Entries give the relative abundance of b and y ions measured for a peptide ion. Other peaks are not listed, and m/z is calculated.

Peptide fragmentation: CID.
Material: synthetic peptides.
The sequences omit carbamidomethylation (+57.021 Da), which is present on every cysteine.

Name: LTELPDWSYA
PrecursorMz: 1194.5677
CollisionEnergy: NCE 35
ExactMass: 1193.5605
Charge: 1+
peaks:
  457.266: 4.00  # b4
  526.230: 8.00  # y4
  641.257: 2.00  # y5
  669.345: 3.00  # b6
  738.309: 100.00  # y6
  851.393: 27.00  # y7
  855.425: 37.01  # b7
  942.457: 30.00  # b8
  980.436: 6.00  # y8
  1105.520: 28.00  # b9

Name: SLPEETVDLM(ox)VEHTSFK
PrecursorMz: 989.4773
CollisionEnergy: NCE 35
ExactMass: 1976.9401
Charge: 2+
peaks:
  381.213: 3.00  # y3
  482.261: 4.00  # y4
  556.261: 1.00  # b5
  619.320: 5.00  # y5
  657.309: 1.00  # b6
  711.850: 3.00  # y12++
  748.362: 7.00  # y6
  756.377: 2.00  # b7
  776.372: 4.00  # y13++
  840.893: 4.00  # y14++
  842.890: 2.00  # b15++
  847.431: 7.00  # y7
  871.404: 6.00  # b8
  889.419: 100.00  # y15++
  916.425: 2.00  # b16++
  945.961: 5.00  # y16++
  1107.550: 11.00  # y9
  1222.577: 15.00  # y10
  1230.592: 1.00  # b11
  1321.646: 5.00  # y11
  1359.635: 1.00  # b12
  1422.693: 5.00  # y12
  1496.694: 2.00  # b13
  1551.736: 2.00  # y13
  1597.741: 2.00  # b14
  1777.831: 1.00  # y15

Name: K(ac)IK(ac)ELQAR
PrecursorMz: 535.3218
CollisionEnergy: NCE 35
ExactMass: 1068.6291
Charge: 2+
peaks:
  175.119: 3.00  # y1
  244.153: 1.00  # y4++
  246.156: 7.00  # y2
  284.197: 16.00  # b2
  374.215: 18.01  # y3
  393.727: 3.00  # y6++
  412.747: 3.00  # b6++
  448.266: 3.00  # b7++
  450.269: 4.00  # y7++
  454.302: 30.00  # b3
  487.299: 21.00  # y4
  583.345: 10.00  # b4
  616.341: 43.99  # y5
  696.429: 9.00  # b5
  786.447: 100.00  # y6
  824.488: 6.00  # b6
  895.525: 3.00  # b7
  899.531: 7.00  # y7

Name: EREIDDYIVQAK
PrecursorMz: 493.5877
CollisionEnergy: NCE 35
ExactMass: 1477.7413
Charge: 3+
peaks:
  218.150: 1.00  # y2
  223.142: 6.00  # y4++
  279.684: 11.00  # y5++
  346.208: 9.00  # y3
  361.216: 5.00  # y6++
  379.669: 3.00  # b6++
  445.277: 100.00  # y4
  461.201: 33.01  # b7++
  476.243: 6.00  # y8++
  517.743: 36.01  # b8++
  528.278: 1.00  # b4
  558.361: 50.00  # y5
  567.277: 5.00  # b9++
  631.307: 3.00  # b10++
  643.305: 4.00  # b5
  666.825: 1.00  # b11++
  721.424: 5.00  # y6
  758.332: 10.00  # b6
  836.451: 2.00  # y7
  921.395: 21.00  # b7
  1034.479: 1.00  # b8

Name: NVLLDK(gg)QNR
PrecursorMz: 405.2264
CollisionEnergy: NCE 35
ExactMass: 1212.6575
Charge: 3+
peaks:
  214.119: 9.00  # b2
  289.162: 1.00  # y2
  327.203: 2.00  # b3
  330.183: 2.00  # y4++
  387.696: 4.00  # y5++
  417.220: 2.00  # y3
  444.238: 11.00  # y6++
  500.780: 100.00  # y7++
  550.315: 6.00  # y8++
  555.314: 3.00  # b5

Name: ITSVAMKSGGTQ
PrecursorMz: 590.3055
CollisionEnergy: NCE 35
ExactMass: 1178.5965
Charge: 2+
peaks:
  215.139: 13.00  # b2
  248.124: 4.00  # y2
  302.171: 2.00  # b3
  305.146: 2.00  # y3
  354.671: 10.00  # y7++
  362.167: 3.00  # y4
  390.189: 2.00  # y8++
  401.239: 9.00  # b4
  409.726: 1.00  # b8++
  439.724: 2.00  # y9++
  449.199: 16.00  # y5
  466.747: 1.00  # b10++
  472.277: 21.00  # b5
  483.240: 20.00  # y10++
  517.271: 9.00  # b11++
  533.763: 13.00  # y11++
  577.294: 41.99  # y6
  603.317: 10.00  # b6
  708.334: 71.00  # y7
  731.412: 18.01  # b7
  779.372: 100.00  # y8
  818.444: 6.00  # b8
  875.466: 8.00  # b9
  878.440: 13.00  # y9
  932.487: 6.00  # b10
  965.472: 50.98  # y10
  1033.535: 21.00  # b11
  1066.520: 3.00  # y11

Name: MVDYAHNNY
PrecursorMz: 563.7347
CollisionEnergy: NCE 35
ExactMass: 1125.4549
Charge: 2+
peaks:
  182.081: 6.00  # y1
  231.116: 25.00  # b2
  296.124: 1.00  # y2
  346.143: 14.00  # b3
  410.167: 3.00  # y3
  448.680: 1.00  # y7++
  473.198: 22.00  # b8++
  498.215: 3.00  # y8++
  509.206: 6.00  # b4
  547.226: 12.00  # y4
  580.244: 2.00  # b5
  618.263: 17.00  # y5
  717.302: 4.00  # b6
  781.326: 18.99  # y6
  831.345: 4.00  # b7
  896.353: 100.00  # y7
  945.388: 14.00  # b8
  995.422: 9.00  # y8